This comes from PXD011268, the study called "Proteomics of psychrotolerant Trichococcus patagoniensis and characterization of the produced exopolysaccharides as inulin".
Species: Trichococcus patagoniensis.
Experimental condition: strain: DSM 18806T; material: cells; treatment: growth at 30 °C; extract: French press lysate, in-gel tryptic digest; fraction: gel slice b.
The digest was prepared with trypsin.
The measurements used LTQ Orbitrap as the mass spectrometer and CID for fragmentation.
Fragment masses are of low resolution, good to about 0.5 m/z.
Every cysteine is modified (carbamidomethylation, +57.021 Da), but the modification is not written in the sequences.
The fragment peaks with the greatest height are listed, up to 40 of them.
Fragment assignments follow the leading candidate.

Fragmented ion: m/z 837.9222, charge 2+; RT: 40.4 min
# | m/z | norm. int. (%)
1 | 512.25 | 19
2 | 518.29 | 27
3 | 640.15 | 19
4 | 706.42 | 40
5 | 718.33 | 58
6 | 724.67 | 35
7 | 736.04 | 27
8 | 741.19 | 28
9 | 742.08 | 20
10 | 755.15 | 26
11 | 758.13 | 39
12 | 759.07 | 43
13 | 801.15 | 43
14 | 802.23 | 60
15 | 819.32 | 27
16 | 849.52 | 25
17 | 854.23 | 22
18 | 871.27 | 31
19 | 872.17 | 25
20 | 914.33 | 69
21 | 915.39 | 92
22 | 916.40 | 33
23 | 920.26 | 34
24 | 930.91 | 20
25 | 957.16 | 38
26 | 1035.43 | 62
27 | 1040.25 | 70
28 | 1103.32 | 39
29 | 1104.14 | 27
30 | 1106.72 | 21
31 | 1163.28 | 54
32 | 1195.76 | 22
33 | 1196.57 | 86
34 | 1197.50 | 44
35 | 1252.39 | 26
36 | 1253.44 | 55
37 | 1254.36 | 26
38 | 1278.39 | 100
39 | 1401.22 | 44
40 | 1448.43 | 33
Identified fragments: y12 (1278.39), y9 (1035.43), y6 (718.33), y11 (1163.28), b10 (957.16), y14 2+ (724.67), y8 (920.26), y14 (1448.43), y4 or y9 2+ (518.29), b8 (755.15), y7 (849.52), b5 (512.25), b7 (640.15)
Matches: {"ILGIDGADAMSIEDVR": "firm"}
Mods: none
Matched intensity: 33%
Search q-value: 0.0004
Precursor neutral mass: 1673.830 Da